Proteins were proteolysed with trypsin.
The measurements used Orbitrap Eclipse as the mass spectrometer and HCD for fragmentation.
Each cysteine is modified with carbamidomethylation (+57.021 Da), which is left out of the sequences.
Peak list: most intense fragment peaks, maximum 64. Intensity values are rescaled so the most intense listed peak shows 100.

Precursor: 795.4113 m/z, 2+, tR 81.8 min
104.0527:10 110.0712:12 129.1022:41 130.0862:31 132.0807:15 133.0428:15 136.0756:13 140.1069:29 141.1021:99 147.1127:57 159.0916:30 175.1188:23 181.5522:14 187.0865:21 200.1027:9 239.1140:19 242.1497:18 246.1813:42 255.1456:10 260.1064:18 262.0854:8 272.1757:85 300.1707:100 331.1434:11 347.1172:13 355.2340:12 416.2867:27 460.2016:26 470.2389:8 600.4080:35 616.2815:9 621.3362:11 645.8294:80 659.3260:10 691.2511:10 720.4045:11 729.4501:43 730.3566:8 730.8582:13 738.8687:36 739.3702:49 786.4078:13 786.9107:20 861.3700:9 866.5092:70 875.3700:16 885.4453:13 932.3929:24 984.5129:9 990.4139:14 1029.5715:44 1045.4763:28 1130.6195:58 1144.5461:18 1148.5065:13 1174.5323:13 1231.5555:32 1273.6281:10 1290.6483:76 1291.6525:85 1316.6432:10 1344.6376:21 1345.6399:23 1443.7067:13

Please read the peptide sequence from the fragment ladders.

Charge 2+ and m/z 795.4113 put the neutral mass of the precursor at 1588.808 Da.

With water plus a proton (19.018) as the starting point, the y ladder from the C-terminus reads:
y1 147.1127: +128.0949 = K
y2 246.1813: +99.0686 = V
y4 416.2867: +170.1054 = a gap, perhaps A + V, or G + L/I
y? 600.4080: +184.1213 = a gap, perhaps A + L/I
y? 729.4501: +129.0421 = E
y? 866.5092: +137.0591 = H
y? 1029.5715: +163.0623 = Y
y? 1130.6195: +101.0480 = T
y? 1290.6483: +160.0288 = C(+57.02)
Interval from the last y ion to the full peptide (MH+): 299.17 = a gap, perhaps L/I + W

Stepping through the b ions from the N-terminus, beginning from a proton (1.007):
b2 300.1707: +299.1634 = a gap, perhaps L/I + W
b3 460.2016: +160.0309 = C(+57.02)
b? 861.3700: +401.1684 = a stretch of undetermined residues
b? 990.4139: +129.0439 = E
b? 1174.5323: +184.1184 = a gap, perhaps A + L/I
b? 1231.5555: +57.0232 = G
b? 1344.6376: +113.0821 = L/I
b? 1443.7067: +99.0691 = V
How far from the last b ion to MH+ minus water? 128.10 = K

Reading, N- to C-terminus: [299.1634]CTYHE[184.1184]GLVK (unresolved stretches are given as masses). Leu and Ile weigh the same, so both are written L.

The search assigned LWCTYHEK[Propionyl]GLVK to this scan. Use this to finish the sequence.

Gap 299.1634 -> LW (299.163)
Gap 184.1184 -> K[Propionyl] (184.121)
Peptide mass: 1588.807 Da (calculated).

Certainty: fairly high
Fragment matches: 110.0712 -> imm(H); 129.1022 -> y1-H2O; 130.0862 -> y1-NH3; 133.0428 -> imm(C(cam)); 136.0756 -> imm(Y); 147.1127 -> y1; 159.0916 -> imm(W); 242.1497 -> int K[Propionyl]G; 246.1813 -> y2; 262.0854 -> int CT; 272.1757 -> a2; 300.1707 -> b2; 347.1172 -> int WC; 355.2340 -> int K[Propionyl]GL; 416.2867 -> y4; 460.2016 -> b3; 600.4080 -> y5; 616.2815 -> b9++; 645.8294 -> y10++; 729.4501 -> y6; 730.3566 -> y11-NH3++; 730.8582 -> y11-NH3++ isotope; 738.8687 -> y11++; 739.3702 -> y11++ isotope; 786.4078 -> prec-H2O++; 786.9107 -> prec-H2O++ isotope; 861.3700 -> b6; 866.5092 -> y7; 990.4139 -> b7; 1029.5715 -> y8; 1130.6195 -> y9; 1174.5323 -> b8; 1231.5555 -> b9; 1273.6281 -> y10-NH3; 1290.6483 -> y10; 1291.6525 -> y10 isotope; 1316.6432 -> a10; 1344.6376 -> b10; 1345.6399 -> b10 isotope; 1443.7067 -> b11